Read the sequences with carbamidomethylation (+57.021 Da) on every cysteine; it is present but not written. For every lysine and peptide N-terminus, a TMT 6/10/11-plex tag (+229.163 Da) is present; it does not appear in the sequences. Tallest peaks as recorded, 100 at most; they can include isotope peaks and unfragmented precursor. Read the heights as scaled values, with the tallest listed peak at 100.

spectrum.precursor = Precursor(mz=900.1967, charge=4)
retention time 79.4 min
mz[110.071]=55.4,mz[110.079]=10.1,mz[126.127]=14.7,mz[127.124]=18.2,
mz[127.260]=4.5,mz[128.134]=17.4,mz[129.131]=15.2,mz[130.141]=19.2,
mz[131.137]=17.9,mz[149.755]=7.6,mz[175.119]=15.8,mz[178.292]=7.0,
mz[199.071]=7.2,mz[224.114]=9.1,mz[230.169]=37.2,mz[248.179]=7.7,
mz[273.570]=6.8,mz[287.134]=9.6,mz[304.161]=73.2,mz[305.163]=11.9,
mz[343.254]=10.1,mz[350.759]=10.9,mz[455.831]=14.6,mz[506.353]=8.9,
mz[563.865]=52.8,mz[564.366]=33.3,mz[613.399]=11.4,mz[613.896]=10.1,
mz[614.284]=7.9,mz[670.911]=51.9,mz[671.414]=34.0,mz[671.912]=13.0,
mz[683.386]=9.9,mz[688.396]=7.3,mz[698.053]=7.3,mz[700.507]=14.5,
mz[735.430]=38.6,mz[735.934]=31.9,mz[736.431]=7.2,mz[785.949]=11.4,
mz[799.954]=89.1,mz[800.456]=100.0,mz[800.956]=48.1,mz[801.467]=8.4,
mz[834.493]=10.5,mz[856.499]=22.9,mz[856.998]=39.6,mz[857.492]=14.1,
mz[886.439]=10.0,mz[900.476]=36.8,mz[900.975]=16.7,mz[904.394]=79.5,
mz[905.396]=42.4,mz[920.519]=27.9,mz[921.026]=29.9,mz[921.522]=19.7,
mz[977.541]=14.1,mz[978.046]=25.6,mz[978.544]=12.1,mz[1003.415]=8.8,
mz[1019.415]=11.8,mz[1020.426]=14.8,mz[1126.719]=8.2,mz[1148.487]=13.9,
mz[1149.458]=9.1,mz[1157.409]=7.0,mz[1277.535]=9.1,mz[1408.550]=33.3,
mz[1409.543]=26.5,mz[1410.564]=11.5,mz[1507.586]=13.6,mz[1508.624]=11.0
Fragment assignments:
110.07: immonium H
126.13: tag reporter
127.12: tag reporter
128.13: tag reporter
129.13: tag reporter
130.14: tag reporter
131.14: tag reporter
175.12: y_1
230.17: cleaved tag
287.13: y_2-17
304.16: y_2
305.16: y_2 iso1
343.25: b_1
350.76: b_2^2+
455.83: b_4^2+
506.35: b_5^2+
563.87: b_6^2+
564.37: b_6^2+ iso1
613.40: b_7^2+
613.90: b_7^2+ iso1
670.91: b_8^2+
671.41: b_8^2+ iso1
671.91: b_8^2+ iso2
700.51: b_2
735.43: b_9^2+
735.93: b_9^2+ iso1
736.43: b_9^2+ iso2
799.95: b_10^2+
800.46: b_10^2+ iso1
800.96: b_10^2+ iso2
856.50: b_11^2+
857.00: b_11^2+ iso1
904.39: y_8
905.40: y_8 iso1
920.52: b_12^2+
921.03: b_12^2+ iso1
921.52: b_12^2+ iso2
977.54: b_13^2+
978.05: b_13^2+ iso1
978.54: b_13^2+ iso2
1019.42: y_9
1020.43: y_9 iso1
1126.72: b_6
1148.49: y_10
1277.54: y_11
1408.55: y_12
1409.54: y_12 iso1
Potential peptides:
* LKPLTDVDEEIQNHVMEEN(deam)GIGEEDER, 98%
Chemical formula: C146[13C]8H247N37[15N]2O57S; Monoisotopic mass: 3596.7558 Da; Mass error: +0.5 ppm; Matched intensity: 83%; Bonds covered: 19 of 26; Protein: Proteasome activator complex subunit 4 (Psme4, Q5SSW2); Species: Mus musculus; Stretches of unproven order: P3-L4, H14-V15, G20-D25

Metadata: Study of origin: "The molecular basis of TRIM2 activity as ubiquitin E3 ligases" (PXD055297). Species in the dataset: Homo sapiens and Mus musculus. Conditions of this sample: method: TMT isobaric labelling, high pH reversed-phase fractionation, nanoLC-MS/MS DDA; fraction: fraction 10. Proteolysis was carried out with trypsin. Fragmentation | HCD.